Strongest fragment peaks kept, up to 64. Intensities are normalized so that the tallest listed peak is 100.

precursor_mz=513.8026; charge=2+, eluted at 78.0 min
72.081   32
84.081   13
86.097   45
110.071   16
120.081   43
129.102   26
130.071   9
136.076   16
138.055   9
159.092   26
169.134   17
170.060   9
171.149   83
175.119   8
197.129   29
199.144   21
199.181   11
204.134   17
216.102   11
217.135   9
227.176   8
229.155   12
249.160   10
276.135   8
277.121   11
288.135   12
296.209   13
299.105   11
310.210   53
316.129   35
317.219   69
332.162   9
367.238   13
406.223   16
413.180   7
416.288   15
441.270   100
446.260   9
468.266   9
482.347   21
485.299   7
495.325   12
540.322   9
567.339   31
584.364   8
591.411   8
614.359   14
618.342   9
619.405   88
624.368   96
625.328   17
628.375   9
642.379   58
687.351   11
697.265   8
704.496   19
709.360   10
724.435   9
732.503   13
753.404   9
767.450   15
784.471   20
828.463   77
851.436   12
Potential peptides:
1. VVWEPVLGK	98%
Modifications: none
Monoisotopic mass: 1025.5910 Da
Intensity explained: 45%
Source protein: Collagen alpha-1(XII) chain (Col12a1, Q60847)
Organism: Mus musculus
Measured neutral mass: 1025.591 Da
Residues the ladder does not order: E4-P5, G8-K9
Peaks accounted for:
204.134	y2
317.219	y3
416.288	y4
642.379	y6
828.463	y7
199.144	b2
129.102	y1-H2O
624.368	y6-H2O
406.223	y7-NH3 2+
171.149	a2
310.210	int(PVL)
413.180	int(WEP)
72.081	V immonium
84.081	K-NH3 immonium
86.097	L/I immonium
159.092	W immonium

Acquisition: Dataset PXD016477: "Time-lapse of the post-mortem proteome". The sample analysed here came from Mus musculus. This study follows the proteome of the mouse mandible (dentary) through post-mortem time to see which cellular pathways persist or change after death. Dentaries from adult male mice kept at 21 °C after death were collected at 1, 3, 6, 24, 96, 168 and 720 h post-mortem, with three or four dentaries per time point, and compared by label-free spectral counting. Protein digestion was performed with trypsin. Run on Q Exactive.